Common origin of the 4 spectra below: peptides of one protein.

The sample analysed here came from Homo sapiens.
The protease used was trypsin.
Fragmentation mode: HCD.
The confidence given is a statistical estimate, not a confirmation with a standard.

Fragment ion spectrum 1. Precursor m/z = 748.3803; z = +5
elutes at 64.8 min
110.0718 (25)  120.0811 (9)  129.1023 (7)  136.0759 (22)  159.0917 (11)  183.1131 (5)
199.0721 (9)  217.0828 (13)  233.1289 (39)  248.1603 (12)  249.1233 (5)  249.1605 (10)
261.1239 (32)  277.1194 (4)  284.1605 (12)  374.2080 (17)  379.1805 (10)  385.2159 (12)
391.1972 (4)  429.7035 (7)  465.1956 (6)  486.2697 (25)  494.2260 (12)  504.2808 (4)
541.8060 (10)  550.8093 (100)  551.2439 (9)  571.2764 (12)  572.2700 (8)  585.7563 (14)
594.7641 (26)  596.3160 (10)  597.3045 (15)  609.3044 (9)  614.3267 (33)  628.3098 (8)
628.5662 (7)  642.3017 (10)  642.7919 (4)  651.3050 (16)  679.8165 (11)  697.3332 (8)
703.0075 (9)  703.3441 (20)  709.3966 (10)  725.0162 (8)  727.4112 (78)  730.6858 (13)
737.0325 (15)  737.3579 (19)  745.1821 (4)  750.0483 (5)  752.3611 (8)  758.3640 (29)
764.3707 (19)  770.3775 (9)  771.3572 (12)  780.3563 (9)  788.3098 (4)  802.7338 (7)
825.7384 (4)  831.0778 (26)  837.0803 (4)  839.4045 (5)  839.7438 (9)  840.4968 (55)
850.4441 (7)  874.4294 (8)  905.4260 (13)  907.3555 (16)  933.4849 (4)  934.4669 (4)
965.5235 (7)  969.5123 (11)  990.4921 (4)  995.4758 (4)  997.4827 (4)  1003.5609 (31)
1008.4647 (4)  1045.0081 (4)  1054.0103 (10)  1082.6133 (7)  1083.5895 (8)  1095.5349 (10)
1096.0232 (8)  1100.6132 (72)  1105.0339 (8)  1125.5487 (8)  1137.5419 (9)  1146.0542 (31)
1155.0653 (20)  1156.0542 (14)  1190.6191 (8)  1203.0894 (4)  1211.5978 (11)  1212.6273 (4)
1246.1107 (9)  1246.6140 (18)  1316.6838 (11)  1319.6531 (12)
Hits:
#1 PAHGAHWTENSLGNSLHPTVTTISEPYIIQTHTK: firm
Ions assigned: imm H (110.0718); y1-18 (129.1023); imm Y (136.0759); imm W (159.0917); int SE-18 (199.0721); int SE (217.0828); int PY-28 (233.1289); y2 (248.1603); int PY (261.1239); int PYI (374.2080); b7^2 (379.1805); y3 (385.2159); b8^2 (429.7035); y4 (486.2697); b9^2 (494.2260); y9-18^2 (541.8060); y9^2 (550.8093); b10^2 (551.2439); b6 (571.2764); b11-18^2 (585.7563); b11^2 (594.7641); y5-18 (596.3160); y5-17 (597.3045); y5 (614.3267); b12-18^2 (642.3017); b12-17^2 (642.7919); b12^2 (651.3050); b13^2 (679.8165); b20^3 (703.0075); b20^3 M+1 (703.3441); y6-18 (709.3966); y6 (727.4112); b22^3 (770.3775); b15-18^2 (771.3572); b15^2 (780.3563); b24^3 (837.0803); y7 (840.4968); b17^2 (905.4260); b19-18^2 (995.4758); y8 (1003.5609); b20-18^2 (1045.0081); b20^2 (1054.0103); y9-18 (1082.6133); y9-17 (1083.5895); b21-18^2 (1095.5349); b21-17^2 (1096.0232); y9 (1100.6132); b22-18^2 (1146.0542); b22^2 (1155.0653); y21^2 (1190.6191); b23-17^2 (1203.0894); b23^2 (1211.5978); y10-17 (1212.6273); b24-18^2 (1246.1107); b24-17^2 (1246.6140); y11 (1316.6838); b25^2 (1319.6531)

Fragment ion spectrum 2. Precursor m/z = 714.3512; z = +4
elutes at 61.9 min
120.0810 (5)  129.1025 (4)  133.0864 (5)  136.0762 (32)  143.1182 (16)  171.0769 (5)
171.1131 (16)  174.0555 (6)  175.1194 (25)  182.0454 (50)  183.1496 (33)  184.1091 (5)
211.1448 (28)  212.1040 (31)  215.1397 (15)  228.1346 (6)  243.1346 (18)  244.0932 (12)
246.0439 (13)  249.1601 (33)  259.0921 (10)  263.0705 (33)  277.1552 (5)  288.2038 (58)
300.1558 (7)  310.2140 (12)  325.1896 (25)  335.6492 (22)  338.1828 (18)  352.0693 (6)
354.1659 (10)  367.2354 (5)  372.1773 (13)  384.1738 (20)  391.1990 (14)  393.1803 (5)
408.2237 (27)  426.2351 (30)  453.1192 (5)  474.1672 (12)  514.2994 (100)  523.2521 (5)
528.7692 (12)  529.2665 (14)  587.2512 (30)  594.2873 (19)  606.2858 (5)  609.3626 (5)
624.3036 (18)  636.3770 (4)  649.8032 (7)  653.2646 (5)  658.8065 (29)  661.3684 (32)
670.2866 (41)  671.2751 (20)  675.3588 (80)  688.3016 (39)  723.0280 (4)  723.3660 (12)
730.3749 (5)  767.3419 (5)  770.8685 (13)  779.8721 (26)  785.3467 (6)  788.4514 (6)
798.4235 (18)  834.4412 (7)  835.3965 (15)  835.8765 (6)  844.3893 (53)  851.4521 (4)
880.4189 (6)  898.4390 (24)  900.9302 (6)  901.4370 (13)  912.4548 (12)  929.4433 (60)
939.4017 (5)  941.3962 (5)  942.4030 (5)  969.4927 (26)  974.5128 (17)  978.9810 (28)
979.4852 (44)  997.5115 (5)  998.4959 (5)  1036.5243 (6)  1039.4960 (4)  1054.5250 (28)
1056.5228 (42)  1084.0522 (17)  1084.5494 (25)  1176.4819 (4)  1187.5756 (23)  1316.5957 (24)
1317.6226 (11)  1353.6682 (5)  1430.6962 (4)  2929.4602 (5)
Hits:
#1 DM(+15.99)PNLTPLVGLEELEMSGNHFPEIR: firm
Ions assigned: imm F (120.0810); int GL-28 (143.1182); int GL (171.1131); y1 (175.1194); int PL-28 (183.1496); int PN-28 (184.1091); int PL (211.1448); int PN (212.1040); int LT (215.1397); int NL (228.1346); int LE (243.1346); int EE (259.0921); b2 (263.0705); y2 (288.2038); int GLE (300.1558); int PLV (310.2140); int PNL (325.1896); int LEE-18 (354.1659); int PLVG (367.2354); int LEE (372.1773); y6-17^2 (391.1990); int PNLT (426.2351); b4 (474.1672); y4 (514.2994); b5-64 (523.2521); y9^2 (528.7692); y9^2 M+1 (529.2665); b5 (587.2512); y10^2 (594.2873); int PLVGLE (609.3626); b6-64 (624.3036); int PNLTPL (636.3770); y11-18^2 (649.8032); y11^2 (658.8065); y5 (661.3684); b6-18 (670.2866); b6-17 (671.2751); b6 (688.3016); y19^3 (723.0280); b7-18 (767.3419); y13-18^2 (770.8685); y13^2 (779.8721); b7 (785.3467); y6 (798.4235); b8-64 (834.4412); y14-18^2 (835.3965); y14-17^2 (835.8765); y14^2 (844.3893); b8-18 (880.4189); b8 (898.4390); y15^2 (900.9302); y16^2 (929.4433); y8 (969.4927); y17^2 (978.9810); b9-18 (979.4852); b9 (997.5115); b10-18 (1036.5243); y9-17 (1039.4960); b10 (1054.5250); y9 (1056.5228); y19^2 (1084.0522); y19^2 M+1 (1084.5494); y10 (1187.5756); y11 (1316.5957)

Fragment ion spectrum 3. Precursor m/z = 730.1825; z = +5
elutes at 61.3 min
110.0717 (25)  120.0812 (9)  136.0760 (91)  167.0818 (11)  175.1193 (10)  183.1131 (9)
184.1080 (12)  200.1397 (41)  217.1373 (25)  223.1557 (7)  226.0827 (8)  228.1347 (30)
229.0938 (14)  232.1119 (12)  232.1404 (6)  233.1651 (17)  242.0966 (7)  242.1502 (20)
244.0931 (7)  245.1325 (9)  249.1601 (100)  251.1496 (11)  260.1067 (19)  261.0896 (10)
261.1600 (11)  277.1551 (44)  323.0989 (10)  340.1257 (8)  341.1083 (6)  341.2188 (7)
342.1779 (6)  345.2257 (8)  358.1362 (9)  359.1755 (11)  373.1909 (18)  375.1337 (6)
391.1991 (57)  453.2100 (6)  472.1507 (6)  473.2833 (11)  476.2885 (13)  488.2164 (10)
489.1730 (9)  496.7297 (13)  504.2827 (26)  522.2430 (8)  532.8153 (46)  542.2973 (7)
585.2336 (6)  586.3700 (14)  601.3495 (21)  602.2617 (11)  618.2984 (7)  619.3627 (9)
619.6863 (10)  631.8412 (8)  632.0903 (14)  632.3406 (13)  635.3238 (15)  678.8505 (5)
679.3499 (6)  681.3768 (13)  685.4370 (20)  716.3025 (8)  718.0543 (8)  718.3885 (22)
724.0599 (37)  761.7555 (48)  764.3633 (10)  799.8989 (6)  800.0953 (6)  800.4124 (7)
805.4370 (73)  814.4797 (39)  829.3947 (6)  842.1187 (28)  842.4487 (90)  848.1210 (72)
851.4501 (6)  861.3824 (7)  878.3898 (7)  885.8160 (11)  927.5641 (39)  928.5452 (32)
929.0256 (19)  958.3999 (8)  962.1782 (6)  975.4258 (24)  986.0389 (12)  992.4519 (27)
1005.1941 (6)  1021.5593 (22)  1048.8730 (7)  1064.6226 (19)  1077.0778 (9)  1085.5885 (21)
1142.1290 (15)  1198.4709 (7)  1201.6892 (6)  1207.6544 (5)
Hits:
#1 YLNLMENNIQMIQADTFRHLHHLEVLQLGR: firm
Ions assigned: imm H (110.0717); imm F (120.0812); imm Y (136.0760); y1 (175.1193); int LN-28 (200.1397); int LM-28 (217.1373); int HL-28 (223.1557); int EN-18 (226.0827); int LN (228.1347); int NN (229.0938); int QM-28 (232.1119); y2 (232.1404); int IQ (242.1502); int EN (244.0931); int LM (245.1325); a2 (249.1601); int HL (251.1496); int QM (260.1067); int ME (261.0896); b2 (277.1551); int ENN-18 (340.1257); int LNL (341.2188); int NNI (342.1779); y3 (345.2257); int ENN (358.1362); int NLM (359.1755); b3-18 (373.1909); int MEN (375.1337); b3 (391.1991); y4 (473.2833); a4 (476.2885); int NLME (488.2164); b4 (504.2827); y9^2 (532.8153); y5 (586.3700); y10^2 (601.3495); b5-17 (618.2984); b5 (635.3238); y17^3 (681.3768); y6 (685.4370); y18^3 (724.0599); y19^3 (761.7555); b6 (764.3633); y20^3 (805.4370); y7 (814.4797); y21^3 (848.1210); b7-17 (861.3824); y22^3 (885.8160); y8 (927.5641); b8-17 (975.4258); y16^2 (986.0389); b8 (992.4519); y17^2 (1021.5593); y9 (1064.6226); y18-17^2 (1077.0778); y18^2 (1085.5885); y19^2 (1142.1290); y10 (1201.6892); y20^2 (1207.6544)

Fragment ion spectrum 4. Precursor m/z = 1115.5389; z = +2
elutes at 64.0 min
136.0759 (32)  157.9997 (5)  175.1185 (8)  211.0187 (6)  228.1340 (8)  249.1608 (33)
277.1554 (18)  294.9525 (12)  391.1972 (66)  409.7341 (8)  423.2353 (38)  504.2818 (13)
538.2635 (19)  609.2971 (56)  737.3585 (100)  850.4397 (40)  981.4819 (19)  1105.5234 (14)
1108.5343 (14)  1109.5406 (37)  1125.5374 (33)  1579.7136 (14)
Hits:
#1 YLNLM(+15.99)ENNIQMIQADTFR: firm
Ions assigned: imm Y (136.0759); y1 (175.1185); int LN (228.1340); a2 (249.1608); b2 (277.1554); b3 (391.1972); y3 (423.2353); b4 (504.2818); y4 (538.2635); y5 (609.2971); y6 (737.3585); y7 (850.4397); y8 (981.4819); y9 (1109.5406)

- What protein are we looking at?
  Leucine-rich repeat-containing protein 4 (LRRC4, Q9HBW1).

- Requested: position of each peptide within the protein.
  YLNLMENNIQMIQADTFR (79-96), YLNLMENNIQMIQADTFRHLHHLEVLQLGR (79-108), DMPNLTPLVGLEELEMSGNHFPEIR (210-234), PAHGAHWTENSLGNSLHPTVTTISEPYIIQTHTK (612-645).

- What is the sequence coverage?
  covered=89; length=653 residues; coverage=14%